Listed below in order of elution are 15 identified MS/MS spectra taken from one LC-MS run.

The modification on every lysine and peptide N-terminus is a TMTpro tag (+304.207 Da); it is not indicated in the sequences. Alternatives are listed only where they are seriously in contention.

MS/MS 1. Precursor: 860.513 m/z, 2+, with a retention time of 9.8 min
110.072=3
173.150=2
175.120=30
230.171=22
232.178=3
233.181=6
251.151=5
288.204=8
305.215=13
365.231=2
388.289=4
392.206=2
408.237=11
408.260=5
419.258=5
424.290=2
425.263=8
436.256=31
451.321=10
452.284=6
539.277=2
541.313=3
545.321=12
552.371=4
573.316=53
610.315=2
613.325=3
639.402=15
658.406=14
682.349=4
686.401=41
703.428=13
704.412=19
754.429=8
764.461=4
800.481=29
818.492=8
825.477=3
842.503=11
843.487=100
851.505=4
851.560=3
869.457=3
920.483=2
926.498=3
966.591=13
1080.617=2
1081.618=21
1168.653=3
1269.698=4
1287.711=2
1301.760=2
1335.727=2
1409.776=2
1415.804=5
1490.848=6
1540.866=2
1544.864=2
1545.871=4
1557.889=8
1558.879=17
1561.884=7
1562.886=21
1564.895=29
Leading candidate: NKDDSTK
Confidence: 90%
Modifications: only the fixed ones | Elemental formula: C55[13C]21H129N13[15N]6O24 | Protein's organism: Mus musculus
Assignments: [(305.215, "cleaved tag"), (419.258, "b1"), (451.321, "y1"), (541.313, "b4 2+"), (552.371, "y2"), (639.402, "y3"), (754.429, "y4"), (851.505, "prec-H2O 2+"), (851.560, "b2"), (869.457, "y5"), (966.591, "b3"), (1081.618, "b4"), (1168.653, "b5"), (1269.698, "b6"), (1301.760, "y6")]

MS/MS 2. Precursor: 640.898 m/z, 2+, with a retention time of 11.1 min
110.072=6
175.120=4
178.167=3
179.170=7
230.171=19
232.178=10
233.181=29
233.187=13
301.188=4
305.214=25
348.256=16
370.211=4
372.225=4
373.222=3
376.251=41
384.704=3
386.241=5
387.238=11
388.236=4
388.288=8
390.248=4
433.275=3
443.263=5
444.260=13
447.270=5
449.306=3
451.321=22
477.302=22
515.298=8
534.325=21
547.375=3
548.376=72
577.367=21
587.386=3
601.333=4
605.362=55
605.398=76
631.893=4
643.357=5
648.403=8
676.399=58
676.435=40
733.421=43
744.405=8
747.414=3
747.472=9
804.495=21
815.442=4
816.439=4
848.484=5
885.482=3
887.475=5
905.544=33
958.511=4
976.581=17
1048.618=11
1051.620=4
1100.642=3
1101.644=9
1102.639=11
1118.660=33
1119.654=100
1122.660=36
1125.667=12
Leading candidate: ASAAQPK
Confidence: 95%
Modifications: only the fixed ones | Elemental formula: C44[13C]14H99N11[15N]4O16 | Protein's organism: Mus musculus
Assignments: [(305.214, "cleaved tag"), (348.256, "a1"), (376.251, "b1"), (451.321, "y1"), (534.325, "b3"), (548.376, "y2"), (577.367, "a4"), (605.362, "b4"), (631.893, "prec-H2O 2+"), (676.435, "y3"), (733.421, "b5"), (747.472, "y4"), (905.544, "y6")]

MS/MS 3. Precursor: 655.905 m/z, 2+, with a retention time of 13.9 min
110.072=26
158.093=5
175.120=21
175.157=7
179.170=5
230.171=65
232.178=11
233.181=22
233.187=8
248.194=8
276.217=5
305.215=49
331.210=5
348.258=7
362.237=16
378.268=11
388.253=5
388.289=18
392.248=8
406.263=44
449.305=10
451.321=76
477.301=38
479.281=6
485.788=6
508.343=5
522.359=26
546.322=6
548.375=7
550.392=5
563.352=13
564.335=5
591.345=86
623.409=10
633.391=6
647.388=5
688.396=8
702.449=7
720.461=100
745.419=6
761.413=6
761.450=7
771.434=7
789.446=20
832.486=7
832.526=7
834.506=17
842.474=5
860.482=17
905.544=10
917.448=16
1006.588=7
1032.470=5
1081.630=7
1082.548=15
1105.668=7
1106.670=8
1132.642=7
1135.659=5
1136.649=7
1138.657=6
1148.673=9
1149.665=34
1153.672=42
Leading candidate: TANPTAK
Confidence: 99%
Modifications: only the fixed ones | Elemental formula: C45[13C]14H101N11[15N]4O17 | Protein's organism: Mus musculus
Assignments: [(305.215, "cleaved tag"), (378.268, "a1"), (406.263, "b1"), (449.305, "a2"), (451.321, "y1"), (477.301, "b2"), (522.359, "y2"), (563.352, "a3"), (591.345, "b3"), (623.409, "y3"), (647.388, "prec-NH3 2+"), (688.396, "b4"), (702.449, "y4-H2O"), (720.461, "y4"), (761.450, "a5"), (771.434, "b5-H2O"), (789.446, "b5"), (832.486, "a6"), (834.506, "y5"), (842.474, "b6-H2O"), (860.482, "b6"), (905.544, "y6")]

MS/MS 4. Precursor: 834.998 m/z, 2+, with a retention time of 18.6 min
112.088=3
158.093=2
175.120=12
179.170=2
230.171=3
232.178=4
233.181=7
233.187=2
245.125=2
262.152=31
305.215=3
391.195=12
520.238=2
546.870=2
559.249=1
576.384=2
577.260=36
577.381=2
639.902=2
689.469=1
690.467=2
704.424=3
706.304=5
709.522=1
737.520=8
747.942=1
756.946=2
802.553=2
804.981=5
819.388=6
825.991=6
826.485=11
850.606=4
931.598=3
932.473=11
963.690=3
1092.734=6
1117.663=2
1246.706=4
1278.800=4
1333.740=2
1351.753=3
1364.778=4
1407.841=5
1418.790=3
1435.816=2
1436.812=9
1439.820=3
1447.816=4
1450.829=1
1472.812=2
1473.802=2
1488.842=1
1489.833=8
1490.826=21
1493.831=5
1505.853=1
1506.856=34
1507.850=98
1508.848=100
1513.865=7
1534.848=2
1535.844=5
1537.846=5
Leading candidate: KLLEGEESR
Confidence: 99%
Modifications: only the fixed ones | Elemental formula: C60[13C]14H127N15[15N]4O23
Assignments: [(112.088, "imm R-NH3"), (158.093, "y1-NH3"), (175.120, "y1"), (245.125, "y2-NH3"), (262.152, "y2"), (305.215, "cleaved tag"), (391.195, "y3"), (520.238, "y4"), (546.870, "b4 2+"), (559.249, "y5-H2O"), (577.260, "y5"), (639.902, "b6 2+"), (704.424, "b7 2+"), (706.304, "y6"), (709.522, "a1"), (737.520, "b1"), (747.942, "b8 2+"), (819.388, "y7"), (825.991, "prec-H2O 2+"), (826.485, "prec-NH3 2+"), (850.606, "b2"), (932.473, "y8"), (963.690, "b3"), (1092.734, "b4"), (1278.800, "b6"), (1407.841, "b7")]

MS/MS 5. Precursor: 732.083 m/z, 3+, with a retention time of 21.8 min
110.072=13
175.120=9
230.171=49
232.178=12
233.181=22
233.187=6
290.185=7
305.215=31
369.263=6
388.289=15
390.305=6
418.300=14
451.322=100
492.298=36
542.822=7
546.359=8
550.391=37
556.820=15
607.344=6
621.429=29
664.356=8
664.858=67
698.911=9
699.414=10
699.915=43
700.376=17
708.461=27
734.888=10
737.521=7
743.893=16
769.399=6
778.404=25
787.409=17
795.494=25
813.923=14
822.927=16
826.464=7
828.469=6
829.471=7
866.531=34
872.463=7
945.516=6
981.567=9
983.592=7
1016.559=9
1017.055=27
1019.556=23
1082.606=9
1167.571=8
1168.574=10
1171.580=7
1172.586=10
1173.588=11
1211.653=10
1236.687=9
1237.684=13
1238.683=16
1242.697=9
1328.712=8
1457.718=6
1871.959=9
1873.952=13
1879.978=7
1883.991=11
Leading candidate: KMDETDASSAVK
Confidence: 99%
Modifications: only the fixed ones | Elemental formula: C75[13C]21H163N17[15N]6O31S | Protein's organism: Mus musculus
Assignments: [(305.215, "cleaved tag"), (369.263, "b1 2+"), (451.322, "y1"), (492.298, "b3 2+"), (550.391, "y2"), (556.820, "b4 2+"), (607.344, "b5 2+"), (621.429, "y3"), (664.858, "b6 2+"), (700.376, "b7 2+"), (708.461, "y4"), (734.888, "b8-H2O 2+"), (737.521, "b1"), (743.893, "b8 2+"), (778.404, "b9-H2O 2+"), (787.409, "b9 2+"), (795.494, "y5"), (813.923, "b10-H2O 2+"), (822.927, "b10 2+"), (866.531, "y6"), (872.463, "b11 2+"), (981.567, "y7"), (983.592, "b3"), (1082.606, "y8"), (1211.653, "y9"), (1328.712, "b6"), (1457.718, "y11")]

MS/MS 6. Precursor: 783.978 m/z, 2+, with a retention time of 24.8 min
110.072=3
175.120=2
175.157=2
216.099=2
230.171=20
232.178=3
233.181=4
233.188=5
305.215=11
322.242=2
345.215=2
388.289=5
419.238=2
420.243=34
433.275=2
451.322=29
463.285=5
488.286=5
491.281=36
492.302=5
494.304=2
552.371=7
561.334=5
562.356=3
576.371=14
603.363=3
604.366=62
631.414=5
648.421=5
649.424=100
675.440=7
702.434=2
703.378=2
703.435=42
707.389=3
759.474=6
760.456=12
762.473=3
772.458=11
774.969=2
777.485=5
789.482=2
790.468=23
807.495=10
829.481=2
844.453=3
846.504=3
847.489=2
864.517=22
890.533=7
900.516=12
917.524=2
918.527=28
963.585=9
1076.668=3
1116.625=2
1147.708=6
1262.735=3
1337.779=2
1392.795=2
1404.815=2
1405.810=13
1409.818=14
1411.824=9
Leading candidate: DALVSQPTK
Confidence: 99%
Modifications: only the fixed ones | Elemental formula: C57[13C]14H121N13[15N]4O21 | Protein's organism: Mus musculus
Assignments: [(216.099, "internal-SQ"), (305.215, "cleaved tag"), (420.243, "b1"), (451.322, "y1"), (463.285, "a2"), (491.281, "b2"), (552.371, "y2"), (576.371, "a3"), (604.366, "b3"), (631.414, "y3-H2O"), (649.424, "y3"), (675.440, "a4"), (703.435, "b4"), (759.474, "y4-H2O"), (760.456, "y4-NH3"), (762.473, "a5"), (772.458, "b5-H2O"), (774.969, "prec-H2O 2+"), (777.485, "y4"), (790.468, "b5"), (846.504, "y5-H2O"), (847.489, "y5-NH3"), (864.517, "y5"), (890.533, "a6"), (900.516, "b6-H2O"), (918.527, "b6"), (963.585, "y6"), (1076.668, "y7"), (1116.625, "b8"), (1147.708, "y8")]

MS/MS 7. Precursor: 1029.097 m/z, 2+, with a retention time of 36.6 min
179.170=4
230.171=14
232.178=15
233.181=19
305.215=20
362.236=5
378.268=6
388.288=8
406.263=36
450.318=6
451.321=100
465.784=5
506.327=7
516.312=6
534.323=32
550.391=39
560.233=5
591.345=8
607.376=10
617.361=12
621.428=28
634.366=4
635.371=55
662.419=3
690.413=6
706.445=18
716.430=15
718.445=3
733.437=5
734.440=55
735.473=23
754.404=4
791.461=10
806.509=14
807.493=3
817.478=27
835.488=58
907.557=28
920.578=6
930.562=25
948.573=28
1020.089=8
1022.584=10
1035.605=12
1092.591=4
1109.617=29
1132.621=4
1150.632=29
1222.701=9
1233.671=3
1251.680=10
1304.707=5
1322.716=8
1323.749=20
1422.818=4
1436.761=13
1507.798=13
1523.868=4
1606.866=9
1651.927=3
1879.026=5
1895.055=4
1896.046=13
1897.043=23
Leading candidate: TQTVTISDTANAVK
Confidence: 99%
Modifications: only the fixed ones | Elemental formula: C76[13C]14H155N19[15N]4O30 | Protein's organism: Mus musculus
Assignments: [(305.215, "cleaved tag"), (378.268, "a1"), (406.263, "b1"), (451.321, "y1"), (506.327, "a2"), (516.312, "b2-H2O"), (534.323, "b2"), (550.391, "y2"), (607.376, "a3"), (617.361, "b3-H2O"), (621.428, "y3"), (635.371, "b3"), (706.445, "a4"), (716.430, "b4-H2O"), (718.445, "y4-NH3"), (734.440, "b4"), (735.473, "y4"), (806.509, "y5"), (807.493, "a5"), (817.478, "b5-H2O"), (835.488, "b5"), (907.557, "y6"), (920.578, "a6"), (930.562, "b6-H2O"), (948.573, "b6"), (1020.089, "prec-H2O 2+"), (1022.584, "y7"), (1035.605, "b7"), (1092.591, "y8-NH3"), (1109.617, "y8"), (1132.621, "b8-H2O"), (1150.632, "b8"), (1222.701, "y9"), (1233.671, "b9-H2O"), (1251.680, "b9"), (1304.707, "b10-H2O"), (1322.716, "b10"), (1323.749, "y10"), (1422.818, "y11"), (1436.761, "b11"), (1507.798, "b12"), (1523.868, "y12"), (1606.866, "b13"), (1651.927, "y13")]

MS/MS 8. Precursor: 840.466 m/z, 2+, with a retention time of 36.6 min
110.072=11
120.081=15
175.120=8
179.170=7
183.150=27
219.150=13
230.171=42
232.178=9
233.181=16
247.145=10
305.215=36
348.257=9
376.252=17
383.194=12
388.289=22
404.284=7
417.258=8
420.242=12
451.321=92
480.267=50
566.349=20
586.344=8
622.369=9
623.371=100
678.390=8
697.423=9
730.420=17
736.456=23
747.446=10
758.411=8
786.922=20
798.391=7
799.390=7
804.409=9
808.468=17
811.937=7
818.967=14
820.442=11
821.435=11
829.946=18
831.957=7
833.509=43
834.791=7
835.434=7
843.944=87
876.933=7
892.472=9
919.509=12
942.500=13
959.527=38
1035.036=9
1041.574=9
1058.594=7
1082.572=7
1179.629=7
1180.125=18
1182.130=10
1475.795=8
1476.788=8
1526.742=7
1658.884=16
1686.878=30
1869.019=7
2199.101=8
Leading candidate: DAESLVYM(ox)K
Confidence: 90%
Modifications: oxidation on M8 | Elemental formula: C62[13C]14H124N12[15N]4O23S | Protein's organism: Mus musculus
Assignments: [(305.215, "cleaved tag"), (420.242, "b1"), (451.321, "y1"), (697.423, "y3-CH4SO"), (808.468, "prec-CH4SO 2+"), (820.442, "b5"), (831.957, "prec-NH3 2+"), (919.509, "b6"), (1082.572, "b7")]

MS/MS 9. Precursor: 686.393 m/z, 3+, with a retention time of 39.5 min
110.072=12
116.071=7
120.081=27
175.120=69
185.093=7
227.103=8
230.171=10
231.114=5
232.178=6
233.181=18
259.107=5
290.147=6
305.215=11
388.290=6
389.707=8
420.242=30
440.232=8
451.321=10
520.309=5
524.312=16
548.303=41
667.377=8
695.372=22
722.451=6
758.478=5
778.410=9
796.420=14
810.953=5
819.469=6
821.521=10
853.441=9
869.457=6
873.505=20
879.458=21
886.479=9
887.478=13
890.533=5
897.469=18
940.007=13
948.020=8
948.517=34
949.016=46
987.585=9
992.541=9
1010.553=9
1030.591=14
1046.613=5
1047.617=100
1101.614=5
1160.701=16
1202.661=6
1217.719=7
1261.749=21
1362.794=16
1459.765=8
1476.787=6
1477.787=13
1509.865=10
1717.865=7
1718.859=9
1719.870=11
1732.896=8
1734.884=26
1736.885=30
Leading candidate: DQFTTLPEVKDR
Confidence: 99%
Modifications: only the fixed ones | Elemental formula: C79[13C]14H151N19[15N]4O28 | Protein's organism: Mus musculus
Assignments: [(120.081, "imm F"), (175.120, "y1"), (227.103, "internal-PE"), (290.147, "y2"), (305.215, "cleaved tag"), (420.242, "b1"), (520.309, "a2"), (524.312, "y6 2+"), (548.303, "b2"), (667.377, "a3"), (695.372, "b3"), (722.451, "y3"), (758.478, "internal-PEVK"), (778.410, "b4-H2O"), (796.420, "b4"), (810.953, "y11-NH3 2+"), (819.469, "y11 2+"), (821.521, "y4"), (873.505, "internal-PEVKD"), (879.458, "b5-H2O"), (897.469, "b5"), (992.541, "b6-H2O"), (1010.553, "b6"), (1030.591, "y6-NH3"), (1047.617, "y6"), (1160.701, "y7"), (1261.749, "y8"), (1362.794, "y9"), (1509.865, "y10")]

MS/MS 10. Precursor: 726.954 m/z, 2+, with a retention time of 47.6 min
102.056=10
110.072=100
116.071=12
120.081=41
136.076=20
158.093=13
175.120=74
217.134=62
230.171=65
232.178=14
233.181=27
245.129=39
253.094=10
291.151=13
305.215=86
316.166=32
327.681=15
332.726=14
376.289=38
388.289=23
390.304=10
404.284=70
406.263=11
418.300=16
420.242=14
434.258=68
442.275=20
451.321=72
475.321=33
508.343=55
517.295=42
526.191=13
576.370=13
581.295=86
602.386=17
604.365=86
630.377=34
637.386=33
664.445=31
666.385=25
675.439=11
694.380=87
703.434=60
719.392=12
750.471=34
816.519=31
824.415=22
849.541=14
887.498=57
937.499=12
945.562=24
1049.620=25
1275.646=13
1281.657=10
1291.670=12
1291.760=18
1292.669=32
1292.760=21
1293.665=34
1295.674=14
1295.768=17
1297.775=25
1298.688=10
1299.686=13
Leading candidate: VAEVLEGK
Confidence: 99%
Modifications: only the fixed ones | Elemental formula: C53[13C]14H115N11[15N]4O19
Assignments: [(102.056, "imm E"), (305.215, "cleaved tag"), (376.289, "a1"), (404.284, "b1"), (451.321, "y1"), (475.321, "b2"), (508.343, "y2"), (576.370, "a3"), (604.365, "b3"), (637.386, "y3"), (675.439, "a4"), (703.434, "b4"), (750.471, "y4"), (816.519, "b5"), (849.541, "y5"), (945.562, "b6"), (1049.620, "y7")]

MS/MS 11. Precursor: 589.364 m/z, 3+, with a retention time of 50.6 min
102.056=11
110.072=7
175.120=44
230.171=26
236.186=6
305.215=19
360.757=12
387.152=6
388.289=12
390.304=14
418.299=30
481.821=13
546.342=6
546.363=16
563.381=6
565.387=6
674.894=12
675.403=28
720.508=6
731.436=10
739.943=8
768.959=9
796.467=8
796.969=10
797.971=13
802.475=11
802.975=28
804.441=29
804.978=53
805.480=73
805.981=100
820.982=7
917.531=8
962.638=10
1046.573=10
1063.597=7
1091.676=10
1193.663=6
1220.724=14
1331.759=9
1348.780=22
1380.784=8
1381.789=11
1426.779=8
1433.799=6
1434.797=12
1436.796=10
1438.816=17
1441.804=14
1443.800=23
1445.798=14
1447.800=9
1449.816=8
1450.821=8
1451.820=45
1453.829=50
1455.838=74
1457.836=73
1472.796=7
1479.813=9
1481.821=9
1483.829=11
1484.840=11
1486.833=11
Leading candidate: IQEELEKLR
Confidence: 99%
Modifications: only the fixed ones | Elemental formula: C66[13C]14H138N16[15N]4O23 | Protein's organism: Mus musculus
Assignments: [(102.056, "imm E"), (175.120, "y1"), (305.215, "cleaved tag"), (360.757, "y3 2+"), (387.152, "internal-QEE"), (390.304, "a1"), (418.299, "b1"), (481.821, "y5 2+"), (546.342, "y6 2+"), (546.363, "b2"), (674.894, "y8 2+"), (675.403, "b3"), (720.508, "y3"), (731.436, "b7-NH3 2+"), (739.943, "b7 2+"), (804.441, "b4"), (917.531, "b5"), (962.638, "y5"), (1046.573, "b6"), (1091.676, "y6"), (1220.724, "y7"), (1331.759, "y8-NH3"), (1348.780, "y8")]

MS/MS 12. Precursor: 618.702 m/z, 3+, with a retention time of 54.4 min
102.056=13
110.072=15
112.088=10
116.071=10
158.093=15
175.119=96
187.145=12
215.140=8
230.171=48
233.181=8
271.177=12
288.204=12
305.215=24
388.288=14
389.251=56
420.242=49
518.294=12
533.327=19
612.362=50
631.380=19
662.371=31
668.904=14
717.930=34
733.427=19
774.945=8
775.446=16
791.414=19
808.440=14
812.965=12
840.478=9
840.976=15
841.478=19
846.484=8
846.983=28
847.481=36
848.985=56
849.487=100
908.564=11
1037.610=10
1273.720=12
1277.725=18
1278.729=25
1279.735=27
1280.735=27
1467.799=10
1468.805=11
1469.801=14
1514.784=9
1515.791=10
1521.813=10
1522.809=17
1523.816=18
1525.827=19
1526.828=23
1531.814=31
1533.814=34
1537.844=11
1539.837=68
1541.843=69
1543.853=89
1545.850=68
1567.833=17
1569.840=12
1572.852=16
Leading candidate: DLEEKLETLR
Confidence: 99%
Modifications: only the fixed ones | Elemental formula: C69[13C]14H142N16[15N]4O26 | Protein's organism: Mus musculus
Assignments: [(102.056, "imm E"), (112.088, "imm R-NH3"), (158.093, "y1-NH3"), (175.119, "y1"), (271.177, "y2-NH3"), (288.204, "y2"), (305.215, "cleaved tag"), (389.251, "y3"), (420.242, "b1"), (518.294, "y4"), (533.327, "b2"), (612.362, "b5 2+"), (631.380, "y5"), (662.371, "b3"), (668.904, "b6 2+"), (717.930, "y9 2+"), (733.427, "b7 2+"), (774.945, "b8-H2O 2+"), (791.414, "b4")]

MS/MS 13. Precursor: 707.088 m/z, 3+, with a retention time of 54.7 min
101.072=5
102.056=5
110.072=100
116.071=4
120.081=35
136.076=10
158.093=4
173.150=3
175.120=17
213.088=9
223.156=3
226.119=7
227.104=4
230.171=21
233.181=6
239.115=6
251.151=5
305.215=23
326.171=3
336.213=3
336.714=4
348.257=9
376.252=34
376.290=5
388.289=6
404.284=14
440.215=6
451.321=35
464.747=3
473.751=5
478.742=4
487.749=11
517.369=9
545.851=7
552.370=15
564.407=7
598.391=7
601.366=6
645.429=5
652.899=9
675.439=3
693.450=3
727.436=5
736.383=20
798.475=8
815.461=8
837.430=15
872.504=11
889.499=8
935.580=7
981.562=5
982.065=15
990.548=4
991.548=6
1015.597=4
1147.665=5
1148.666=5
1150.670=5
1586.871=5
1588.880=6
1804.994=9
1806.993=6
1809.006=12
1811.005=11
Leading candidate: APQVDVDRAVAELK
Confidence: 99%
Modifications: only the fixed ones | Elemental formula: C81[13C]14H161N21[15N]4O28
Assignments: [(101.072, "imm Q"), (102.056, "imm E"), (305.215, "cleaved tag"), (348.257, "a1"), (376.252, "b1"), (451.321, "y1"), (545.851, "y7 2+"), (564.407, "y2"), (601.366, "b3"), (652.899, "y9 2+"), (675.439, "y3-H2O"), (693.450, "y3"), (815.461, "b5"), (872.504, "y13 2+")]

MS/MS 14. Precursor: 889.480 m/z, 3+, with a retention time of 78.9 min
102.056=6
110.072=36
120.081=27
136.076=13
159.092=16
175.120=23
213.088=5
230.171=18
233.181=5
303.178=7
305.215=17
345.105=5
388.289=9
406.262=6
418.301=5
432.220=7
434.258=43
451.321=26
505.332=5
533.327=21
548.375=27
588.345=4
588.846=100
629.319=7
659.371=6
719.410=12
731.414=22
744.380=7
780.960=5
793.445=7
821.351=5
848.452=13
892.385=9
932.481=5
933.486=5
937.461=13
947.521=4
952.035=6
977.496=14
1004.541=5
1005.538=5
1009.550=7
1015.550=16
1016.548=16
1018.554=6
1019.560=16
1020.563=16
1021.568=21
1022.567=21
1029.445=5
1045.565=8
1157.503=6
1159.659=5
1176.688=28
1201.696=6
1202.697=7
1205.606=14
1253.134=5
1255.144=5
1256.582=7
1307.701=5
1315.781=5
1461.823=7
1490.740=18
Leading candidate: EVWEELDGLDPNRFNPK
Confidence: 99%
Modifications: only the fixed ones | Elemental formula: C108[13C]14H186N26[15N]4O36 | Protein's organism: Mus musculus
Assignments: [(102.056, "imm E"), (120.081, "imm F"), (159.092, "imm W"), (213.088, "internal-DP"), (305.215, "cleaved tag"), (406.262, "a1"), (434.258, "b1"), (451.321, "y1"), (505.332, "a2"), (533.327, "b2"), (548.375, "y2"), (588.846, "y7 2+"), (629.319, "internal-PNRFN"), (719.410, "b3"), (731.414, "y10 2+"), (848.452, "b4"), (977.496, "b5"), (1159.659, "y7-NH3"), (1176.688, "y7"), (1205.606, "b7"), (1461.823, "y10"), (1490.740, "b10")]

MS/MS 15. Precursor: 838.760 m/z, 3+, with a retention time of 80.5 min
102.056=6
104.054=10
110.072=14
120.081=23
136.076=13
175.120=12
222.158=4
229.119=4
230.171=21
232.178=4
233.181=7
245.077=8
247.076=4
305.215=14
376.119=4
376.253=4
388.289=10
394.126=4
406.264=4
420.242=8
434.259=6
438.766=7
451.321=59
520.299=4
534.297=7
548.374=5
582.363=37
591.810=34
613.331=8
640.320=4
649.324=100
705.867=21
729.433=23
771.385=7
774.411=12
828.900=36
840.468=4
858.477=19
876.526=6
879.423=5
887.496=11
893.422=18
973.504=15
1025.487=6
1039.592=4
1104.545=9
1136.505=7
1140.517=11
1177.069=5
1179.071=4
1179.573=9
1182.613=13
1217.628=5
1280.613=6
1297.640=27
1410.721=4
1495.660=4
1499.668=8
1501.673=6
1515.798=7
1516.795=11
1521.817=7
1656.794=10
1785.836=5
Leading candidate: DRSQLYDDLMDEFMK
Confidence: 99%
Modifications: only the fixed ones | Elemental formula: C97[13C]14H174N22[15N]4O35S2 | Protein's organism: Mus musculus
Assignments: [(102.056, "imm E"), (104.054, "imm M"), (120.081, "imm F"), (136.076, "imm Y"), (229.119, "internal-DL"), (245.077, "internal-DE"), (247.076, "internal-MD"), (305.215, "cleaved tag"), (376.119, "internal-MDE"), (394.126, "internal-YDD"), (420.242, "b1"), (451.321, "y1"), (534.297, "b6 2+"), (582.363, "y2"), (591.810, "b7 2+"), (640.320, "b8-H2O 2+"), (649.324, "b8 2+"), (705.867, "b9 2+"), (729.433, "y3"), (771.385, "b10 2+"), (774.411, "b4-NH3"), (828.900, "b11 2+"), (840.468, "y4-H2O"), (858.477, "y4"), (887.496, "b5-NH3"), (893.422, "b12 2+"), (973.504, "y5"), (1104.545, "y6"), (1182.613, "b7"), (1217.628, "y7"), (1280.613, "b8-NH3"), (1297.640, "b8"), (1410.721, "b9"), (1656.794, "b11"), (1785.836, "b12")]

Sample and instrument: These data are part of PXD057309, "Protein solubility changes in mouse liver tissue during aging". The sample originates from Mus musculus. Conditions of this sample: run type: fraction series; material: liver; fraction: 40. The proteins were cleaved with trypsin. Instrument and fragmentation method: Orbitrap Exploris 480, HCD.